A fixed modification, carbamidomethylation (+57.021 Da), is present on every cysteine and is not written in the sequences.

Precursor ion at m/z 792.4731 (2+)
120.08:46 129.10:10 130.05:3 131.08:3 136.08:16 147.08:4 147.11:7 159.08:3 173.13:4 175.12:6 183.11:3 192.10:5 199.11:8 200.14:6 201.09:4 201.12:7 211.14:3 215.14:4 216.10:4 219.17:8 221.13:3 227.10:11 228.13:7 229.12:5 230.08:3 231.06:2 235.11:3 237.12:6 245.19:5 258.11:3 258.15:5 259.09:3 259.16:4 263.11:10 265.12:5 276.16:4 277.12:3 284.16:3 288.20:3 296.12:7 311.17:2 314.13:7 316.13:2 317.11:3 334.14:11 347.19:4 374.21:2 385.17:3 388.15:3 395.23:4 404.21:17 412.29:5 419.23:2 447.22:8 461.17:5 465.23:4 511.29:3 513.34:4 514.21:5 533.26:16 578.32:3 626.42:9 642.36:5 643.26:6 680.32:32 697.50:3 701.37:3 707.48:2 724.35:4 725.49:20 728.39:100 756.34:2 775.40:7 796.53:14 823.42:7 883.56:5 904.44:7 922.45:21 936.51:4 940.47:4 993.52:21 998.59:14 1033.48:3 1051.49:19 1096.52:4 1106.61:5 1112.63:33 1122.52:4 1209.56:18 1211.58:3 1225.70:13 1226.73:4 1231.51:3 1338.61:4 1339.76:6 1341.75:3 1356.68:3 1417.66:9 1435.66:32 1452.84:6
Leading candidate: KGLITLVASDNLNLL - 99%
Bond coverage: 11 of 14 | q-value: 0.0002 | Residues whose order the peaks leave open: K1-I4
Peak labels:
245.19	y2+
412.29	b4+
513.34	b5+
626.42	b6+
725.49	b7+
796.53	b8+
883.56	b9+
998.59	b10+
1112.63	b11+
1225.70	b12+
1339.76	b13+
1452.84	b14+
707.48	b7-H2O+
697.50	a7+

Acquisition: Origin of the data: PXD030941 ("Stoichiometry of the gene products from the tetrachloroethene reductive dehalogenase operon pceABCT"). The protease used was trypsin. Acquisition was done on Orbitrap Exploris 480.